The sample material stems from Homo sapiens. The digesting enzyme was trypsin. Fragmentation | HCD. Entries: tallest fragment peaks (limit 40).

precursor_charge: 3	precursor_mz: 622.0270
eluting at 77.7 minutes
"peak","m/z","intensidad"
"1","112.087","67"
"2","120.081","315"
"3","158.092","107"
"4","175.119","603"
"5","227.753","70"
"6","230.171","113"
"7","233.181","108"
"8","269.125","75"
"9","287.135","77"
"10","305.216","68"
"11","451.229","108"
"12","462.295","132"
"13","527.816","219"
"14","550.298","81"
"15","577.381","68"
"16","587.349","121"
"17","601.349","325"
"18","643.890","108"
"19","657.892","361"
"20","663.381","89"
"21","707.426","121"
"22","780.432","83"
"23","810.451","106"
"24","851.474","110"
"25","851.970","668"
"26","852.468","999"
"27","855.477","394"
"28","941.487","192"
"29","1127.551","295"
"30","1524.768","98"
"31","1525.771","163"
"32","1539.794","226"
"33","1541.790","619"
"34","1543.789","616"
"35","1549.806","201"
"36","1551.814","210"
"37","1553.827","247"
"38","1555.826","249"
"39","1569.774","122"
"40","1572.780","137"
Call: (tmtpro)-K(tmtpro)GEMFLVFER [99%]
Theoretical neutral mass: 1863.0574 Da | Precursor error: +1.0 ppm | Explained intensity: 36% | Cleavages seen: 7 of 9 | Protein: E3 ubiquitin-protein ligase SH3RF1 (SH3RF1, Q7Z6J0) | Residues: 468-477 | Precursor neutral mass: 1863.059 Da | Residues whose order the peaks leave open: G2-E3, F8-E9
Peak annotations: y1 175.119 | y3 451.229 | y4 550.298 | y5 663.381 | y6 810.451 | y7 941.487 | y9 1127.551 | b3++ 462.295 | b4++ 527.816 | b5++ 601.349 | b6++ 657.892 | b7++ 707.426 | y1-NH3 158.092 | y2-NH3 287.135 | Imm-R-NH3 112.087 | Imm-F 120.081 | intact tag 305.216